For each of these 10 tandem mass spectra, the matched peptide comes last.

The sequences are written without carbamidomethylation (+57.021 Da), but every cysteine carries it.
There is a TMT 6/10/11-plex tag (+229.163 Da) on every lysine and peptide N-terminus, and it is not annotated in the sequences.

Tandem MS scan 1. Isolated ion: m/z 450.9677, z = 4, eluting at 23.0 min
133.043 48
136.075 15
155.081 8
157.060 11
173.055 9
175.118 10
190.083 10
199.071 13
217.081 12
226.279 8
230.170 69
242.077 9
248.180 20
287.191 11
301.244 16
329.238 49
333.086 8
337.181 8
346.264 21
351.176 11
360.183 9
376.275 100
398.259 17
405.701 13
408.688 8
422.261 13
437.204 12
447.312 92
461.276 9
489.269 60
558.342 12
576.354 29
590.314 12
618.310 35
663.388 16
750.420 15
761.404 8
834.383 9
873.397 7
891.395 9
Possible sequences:
1) VCETDGCSSEAK (0.99)
Modified residues: only the fixed ones
Backbone bonds with an ion: 9 of 11
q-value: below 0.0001
Observed mass: 1799.842 Da
Interpreted peaks: y1 at 376.275, y2 at 447.312, y3 at 576.354, y4 at 663.388, y5 at 750.420, b1 at 329.238, b2 at 489.269, b3 at 618.310, b5 at 834.383, y3-H2O at 558.342, b6-H2O at 873.397, a1 at 301.244, a2 at 461.276, a3 at 590.314, int(DG) at 173.055, int(TD-H2O) at 199.071, int(TD) at 217.081, int(DGC) at 333.086, immonium C(cam) at 133.043, cleaved tag at 230.170

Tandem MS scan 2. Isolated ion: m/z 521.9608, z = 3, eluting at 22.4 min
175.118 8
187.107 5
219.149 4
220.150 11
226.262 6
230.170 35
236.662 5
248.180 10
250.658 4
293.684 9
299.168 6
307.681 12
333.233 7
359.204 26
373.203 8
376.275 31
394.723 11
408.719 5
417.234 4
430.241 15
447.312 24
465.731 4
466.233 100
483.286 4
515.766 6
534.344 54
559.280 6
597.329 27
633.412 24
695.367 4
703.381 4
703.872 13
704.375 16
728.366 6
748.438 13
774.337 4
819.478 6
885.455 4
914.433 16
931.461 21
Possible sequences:
1) RNNMADVSAK (0.99)
Modified residues: only the fixed ones
Backbone bonds with an ion: 8 of 9
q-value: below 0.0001
Observed mass: 1562.861 Da
Interpreted peaks: y1 at 376.275, y2 at 447.312, y3 at 534.344, y4 at 633.412, y5 at 748.438, y6 at 819.478, b2^2+ at 250.658, b3^2+ at 307.681, b4^2+ at 373.203, b5^2+ at 408.719, b6 at 931.461, b6^2+ at 466.233, b7^2+ at 515.766, b8^2+ at 559.280, b2-NH3 at 483.286, b3-NH3 at 597.329, b3-NH3^2+ at 299.168, b4-NH3 at 728.366, b6-NH3 at 914.433, int(VS) at 187.107, cleaved tag at 230.170

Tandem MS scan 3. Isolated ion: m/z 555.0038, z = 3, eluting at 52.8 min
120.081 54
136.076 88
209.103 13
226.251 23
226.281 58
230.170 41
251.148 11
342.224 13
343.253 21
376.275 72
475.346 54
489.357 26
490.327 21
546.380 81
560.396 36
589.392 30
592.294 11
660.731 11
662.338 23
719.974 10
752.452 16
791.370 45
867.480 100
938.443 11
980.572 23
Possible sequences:
1) LFVYDLHAVK (0.99)
Modified residues: only the fixed ones
Backbone bonds with an ion: 9 of 9
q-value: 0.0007
Observed mass: 1661.990 Da
Interpreted peaks: y1 at 376.275, y2 at 475.346, y3 at 546.380, y4^2+ at 342.224, b1 at 343.253, b2 at 490.327, b3 at 589.392, b4 at 752.452, b5 at 867.480, b6 at 980.572, int(HA) at 209.103, int(LH) at 251.148, immonium F at 120.081, immonium Y at 136.076, cleaved tag at 230.170

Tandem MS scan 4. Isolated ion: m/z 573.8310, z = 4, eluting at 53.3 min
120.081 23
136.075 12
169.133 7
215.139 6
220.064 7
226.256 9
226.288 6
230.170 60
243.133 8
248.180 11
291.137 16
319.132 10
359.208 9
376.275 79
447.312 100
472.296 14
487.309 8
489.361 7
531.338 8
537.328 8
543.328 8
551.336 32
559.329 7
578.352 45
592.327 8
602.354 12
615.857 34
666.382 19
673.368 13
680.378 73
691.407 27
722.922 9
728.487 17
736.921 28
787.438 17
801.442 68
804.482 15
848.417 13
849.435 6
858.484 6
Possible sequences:
1) ELSNAKEELELMAK (0.99)
Modified residues: only the fixed ones
Backbone bonds with an ion: 12 of 13
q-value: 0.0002
Observed mass: 2291.295 Da
Interpreted peaks: y1 at 376.275, y2 at 447.312, y3 at 578.352, b1 at 359.208, b2 at 472.296, b3 at 559.329, b4 at 673.368, b6^2+ at 551.336, b7^2+ at 615.857, b8^2+ at 680.378, b9^2+ at 736.921, b10^2+ at 801.442, y11-H2O^2+ at 858.484, a3 at 531.338, int(EL-CO) at 215.139, int(EL) at 243.133, int(KE) at 487.309, cleaved tag at 230.170

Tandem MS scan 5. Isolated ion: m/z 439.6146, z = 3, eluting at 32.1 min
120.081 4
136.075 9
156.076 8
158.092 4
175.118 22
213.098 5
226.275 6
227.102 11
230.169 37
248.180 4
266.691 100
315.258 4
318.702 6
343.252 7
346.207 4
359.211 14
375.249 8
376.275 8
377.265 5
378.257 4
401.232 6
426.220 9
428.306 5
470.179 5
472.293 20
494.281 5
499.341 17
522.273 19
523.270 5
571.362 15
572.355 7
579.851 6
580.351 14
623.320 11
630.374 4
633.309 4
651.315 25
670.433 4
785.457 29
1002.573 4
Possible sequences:
1) LEVVDKR (0.99)
Modified residues: only the fixed ones
Backbone bonds with an ion: 6 of 6
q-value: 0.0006
Observed mass: 1315.822 Da
Interpreted peaks: y1 at 175.118, y2^2+ at 266.691, b1 at 343.252, b2 at 472.293, b3 at 571.362, b4 at 670.433, b5 at 785.457, y1-NH3 at 158.092, y3-NH3 at 630.374, a1 at 315.258, int(VDK) at 572.355, cleaved tag at 230.169

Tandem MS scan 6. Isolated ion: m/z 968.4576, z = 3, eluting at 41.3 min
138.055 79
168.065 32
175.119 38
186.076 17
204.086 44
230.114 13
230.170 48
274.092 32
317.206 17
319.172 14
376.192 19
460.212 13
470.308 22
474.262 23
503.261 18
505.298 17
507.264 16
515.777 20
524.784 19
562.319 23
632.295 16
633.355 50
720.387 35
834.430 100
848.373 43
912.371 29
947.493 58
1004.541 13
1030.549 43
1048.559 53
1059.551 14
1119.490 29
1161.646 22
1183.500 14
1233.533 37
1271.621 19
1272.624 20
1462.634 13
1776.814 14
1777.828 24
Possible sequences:
1) FQGASNLTLSETQNGDVSEETM(ox)GSR (0.90)
Modified residues: oxidation on M22
Backbone bonds with an ion: 10 of 24
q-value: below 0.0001
Observed mass: 2902.351 Da
Interpreted peaks: y1 at 175.119, y3 at 319.172, y8 at 912.371, b2 at 505.298, b3 at 562.319, b4 at 633.355, b5 at 720.387, b6 at 834.430, b8 at 1048.559, b9 at 1161.646, y5-CH4SO at 503.261, y6-CH4SO at 632.295, y8-CH4SO at 848.373, y11-CH4SO at 1119.490, y12-CH4SO at 1233.533, y14-CH4SO at 1462.634, b8-H2O at 1030.549, cleaved tag at 230.170

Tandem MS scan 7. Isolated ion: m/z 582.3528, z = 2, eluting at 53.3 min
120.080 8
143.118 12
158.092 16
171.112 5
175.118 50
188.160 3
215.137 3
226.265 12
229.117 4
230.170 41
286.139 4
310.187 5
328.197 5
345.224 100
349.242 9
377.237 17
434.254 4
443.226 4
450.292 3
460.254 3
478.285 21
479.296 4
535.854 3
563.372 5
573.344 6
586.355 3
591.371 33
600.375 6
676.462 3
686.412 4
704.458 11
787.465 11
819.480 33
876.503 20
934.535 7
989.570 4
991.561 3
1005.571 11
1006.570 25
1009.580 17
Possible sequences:
1) FTLIDGIR (0.99)
Modified residues: only the fixed ones
Backbone bonds with an ion: 7 of 7
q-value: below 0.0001
Observed mass: 1162.691 Da
Interpreted peaks: y1 at 175.118, y3 at 345.224, y4 at 460.254, y5 at 573.344, y6 at 686.412, y7 at 787.465, b1 at 377.237, b2 at 478.285, b3 at 591.371, b4 at 704.458, b5 at 819.480, b6 at 876.503, b7 at 989.570, y1-NH3 at 158.092, y3-NH3 at 328.197, y4-NH3 at 443.226, a1 at 349.242, a2 at 450.292, a3 at 563.372, a4 at 676.462, int(GI-CO) at 143.118, int(GI) at 171.112, int(TL) at 215.137, int(ID) at 229.117, int(IDG) at 286.139, immonium F at 120.080, cleaved tag at 230.170

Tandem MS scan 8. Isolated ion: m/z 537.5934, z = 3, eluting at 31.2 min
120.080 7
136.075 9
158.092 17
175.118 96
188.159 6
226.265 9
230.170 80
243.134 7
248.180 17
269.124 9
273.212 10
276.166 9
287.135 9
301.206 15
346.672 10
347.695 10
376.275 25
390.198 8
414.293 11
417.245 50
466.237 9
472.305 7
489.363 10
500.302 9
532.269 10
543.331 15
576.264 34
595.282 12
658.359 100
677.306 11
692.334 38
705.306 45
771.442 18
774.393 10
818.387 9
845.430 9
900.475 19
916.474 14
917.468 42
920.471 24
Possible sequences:
1) CADELTPEQYR (0.99)
Modified residues: only the fixed ones
Backbone bonds with an ion: 8 of 10
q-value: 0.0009
Observed mass: 1609.758 Da
Interpreted peaks: y1 at 175.118, y3 at 466.237, y4 at 595.282, y5 at 692.334, y5^2+ at 346.672, b1 at 390.198, b3 at 576.264, b4 at 705.306, b5 at 818.387, y1-NH3 at 158.092, a4 at 677.306, immonium Y at 136.075, cleaved tag at 230.170

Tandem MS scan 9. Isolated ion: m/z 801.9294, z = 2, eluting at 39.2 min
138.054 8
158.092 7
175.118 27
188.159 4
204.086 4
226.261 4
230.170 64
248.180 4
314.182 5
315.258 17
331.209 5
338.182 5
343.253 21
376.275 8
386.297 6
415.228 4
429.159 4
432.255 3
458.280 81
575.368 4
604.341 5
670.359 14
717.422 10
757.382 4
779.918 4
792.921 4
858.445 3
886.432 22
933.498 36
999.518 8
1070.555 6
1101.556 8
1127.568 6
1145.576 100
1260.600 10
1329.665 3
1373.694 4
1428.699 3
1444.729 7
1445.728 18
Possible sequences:
1) LDPDSEIATTGVR (0.99)
Modified residues: only the fixed ones
Backbone bonds with an ion: 10 of 12
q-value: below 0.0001
Observed mass: 1601.844 Da
Interpreted peaks: y1 at 175.118, y3 at 331.209, y4 at 432.255, y6 at 604.341, y7 at 717.422, y9 at 933.498, y11 at 1145.576, y12 at 1260.600, b1 at 343.253, b2 at 458.280, b4 at 670.359, b6 at 886.432, b7 at 999.518, b8 at 1070.555, b11 at 1329.665, y1-NH3 at 158.092, y3-NH3 at 314.182, y4-NH3 at 415.228, y11-H2O at 1127.568, a1 at 315.258, p-H2O^2+ at 792.921, int(PDSE) at 429.159, cleaved tag at 230.170

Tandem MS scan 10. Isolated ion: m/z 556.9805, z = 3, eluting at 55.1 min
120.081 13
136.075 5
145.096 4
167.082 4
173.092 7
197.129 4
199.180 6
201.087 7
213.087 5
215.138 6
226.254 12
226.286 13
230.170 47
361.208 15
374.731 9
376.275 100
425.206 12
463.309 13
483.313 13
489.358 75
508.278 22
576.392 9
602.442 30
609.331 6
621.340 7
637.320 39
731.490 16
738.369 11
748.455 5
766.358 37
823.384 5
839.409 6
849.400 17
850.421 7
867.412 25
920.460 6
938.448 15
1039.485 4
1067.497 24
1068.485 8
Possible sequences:
1) MFEETAELLK (0.99)
Modified residues: only the fixed ones
Backbone bonds with an ion: 9 of 9
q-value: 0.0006
Observed mass: 1667.920 Da
Interpreted peaks: y1 at 376.275, y2 at 489.358, y3 at 602.442, y4 at 731.490, b1 at 361.208, b2 at 508.278, b3 at 637.320, b4 at 766.358, b5 at 867.412, b6 at 938.448, b7 at 1067.497, b5-H2O at 849.400, a3 at 609.331, a4 at 738.369, int(TA-CO) at 145.096, int(TA) at 173.092, int(AE) at 201.087, immonium F at 120.081, cleaved tag at 230.170

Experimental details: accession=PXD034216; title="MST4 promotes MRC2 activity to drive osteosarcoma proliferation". Species sampled: Homo sapiens. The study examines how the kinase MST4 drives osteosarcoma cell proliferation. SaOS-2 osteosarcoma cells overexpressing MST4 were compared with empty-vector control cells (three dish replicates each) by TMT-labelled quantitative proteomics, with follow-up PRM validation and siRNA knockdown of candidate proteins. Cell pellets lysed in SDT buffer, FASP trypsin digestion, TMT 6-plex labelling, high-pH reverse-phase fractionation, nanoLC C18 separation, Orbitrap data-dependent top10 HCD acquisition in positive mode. Experimental condition: strain: SaOS-2; material: osteosarcoma cells; tmt mix: MST4 overexpression and empty vector control, three replicates each. The protease here was trypsin. Setup: Orbitrap Fusion, HCD.